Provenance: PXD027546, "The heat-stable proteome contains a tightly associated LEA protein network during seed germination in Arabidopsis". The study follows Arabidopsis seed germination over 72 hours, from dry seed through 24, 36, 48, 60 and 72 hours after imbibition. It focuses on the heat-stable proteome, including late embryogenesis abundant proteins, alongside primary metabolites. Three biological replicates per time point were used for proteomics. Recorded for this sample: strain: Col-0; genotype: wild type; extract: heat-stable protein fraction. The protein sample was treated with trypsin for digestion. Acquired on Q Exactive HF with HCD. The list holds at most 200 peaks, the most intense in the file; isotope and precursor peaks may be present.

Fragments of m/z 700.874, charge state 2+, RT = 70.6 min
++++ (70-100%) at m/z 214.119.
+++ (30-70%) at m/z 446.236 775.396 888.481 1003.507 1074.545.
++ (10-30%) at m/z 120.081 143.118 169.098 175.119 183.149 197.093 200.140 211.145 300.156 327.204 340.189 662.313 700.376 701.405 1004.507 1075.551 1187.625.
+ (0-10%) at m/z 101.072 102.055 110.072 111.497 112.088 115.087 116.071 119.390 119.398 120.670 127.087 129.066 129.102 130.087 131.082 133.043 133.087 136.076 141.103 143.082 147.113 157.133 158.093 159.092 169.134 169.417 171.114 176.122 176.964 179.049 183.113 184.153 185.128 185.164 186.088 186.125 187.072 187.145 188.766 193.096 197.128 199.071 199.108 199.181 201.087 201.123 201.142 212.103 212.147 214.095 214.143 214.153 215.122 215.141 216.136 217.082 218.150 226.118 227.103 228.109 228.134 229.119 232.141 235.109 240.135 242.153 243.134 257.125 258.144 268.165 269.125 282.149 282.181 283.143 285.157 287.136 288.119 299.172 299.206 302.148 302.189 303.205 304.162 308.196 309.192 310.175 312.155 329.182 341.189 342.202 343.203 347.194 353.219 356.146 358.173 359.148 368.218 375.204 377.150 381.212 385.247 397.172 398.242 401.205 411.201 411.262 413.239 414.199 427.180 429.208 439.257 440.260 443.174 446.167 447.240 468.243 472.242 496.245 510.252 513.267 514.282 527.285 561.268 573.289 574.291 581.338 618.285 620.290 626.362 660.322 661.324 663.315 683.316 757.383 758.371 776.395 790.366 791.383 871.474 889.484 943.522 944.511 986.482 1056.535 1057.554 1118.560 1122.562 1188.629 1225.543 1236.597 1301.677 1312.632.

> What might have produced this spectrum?
VNIADILTDAAER (prob. 99%)

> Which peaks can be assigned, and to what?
[(102.055, "imm E"), (112.088, "imm R-NH3"), (115.087, "AA-CO internal"), (143.082, "AA internal"), (157.133, "IA-CO internal"), (158.093, "y1-NH3"), (175.119, "y1"), (176.122, "y1 M+1"), (185.128, "IA internal"), (186.125, "a2"), (187.072, "AD internal"), (187.145, "LT-CO internal"), (197.093, "b2-NH3"), (197.128, "LT-H2O internal"), (199.071, "TD-H2O internal"), (200.140, "NI-CO internal"), (201.087, "AE internal"), (201.123, "DI-CO internal"), (201.142, "NI-CO internal M+1"), (214.119, "b2"), (215.122, "b2 M+1"), (215.141, "LT internal"), (217.082, "TD internal"), (228.134, "NI internal"), (229.119, "DI internal"), (287.136, "y2-NH3"), (288.119, "TDA internal"), (299.172, "NIA internal"), (299.206, "a3"), (300.156, "IAD internal"), (304.162, "y2"), (309.192, "b3-H2O"), (310.175, "b3-NH3"), (327.204, "b3"), (342.202, "DIL internal"), (343.203, "DIL internal M+1"), (358.173, "y3-NH3"), (375.204, "y3"), (381.212, "b4-NH3"), (398.242, "b4"), (401.205, "LTDA internal"), (413.239, "IADI internal"), (414.199, "NIAD internal"), (429.208, "y4-NH3"), (446.236, "y4"), (447.240, "y4 M+1"), (496.245, "b5-NH3"), (513.267, "b5"), (561.268, "y5"), (662.313, "y6"), (663.315, "y6 M+1"), (757.383, "y7-H2O"), (758.371, "y7-NH3"), (775.396, "y7"), (776.395, "y7 M+1"), (888.481, "y8"), (889.484, "y8 M+1"), (986.482, "y9-NH3"), (1003.507, "y9"), (1004.507, "y9 M+1"), (1056.535, "y10-H2O"), (1074.545, "y10"), (1075.551, "y10 M+1"), (1187.625, "y11"), (1188.629, "y11 M+1"), (1301.677, "y12")]

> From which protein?
Late embryogenesis abundant protein 3 (At1g03120, Q9SA57), residues 123 to 135.

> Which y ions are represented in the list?
y1, y2, y3, y4, y5, y6, y7, y8, y9, y10, y11 and y12.

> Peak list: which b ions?
b2, b3, b4 and b5.

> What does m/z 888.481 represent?
m/z 888.481, ion y8, the last 8 residues (ILTDAAER), charge 1+.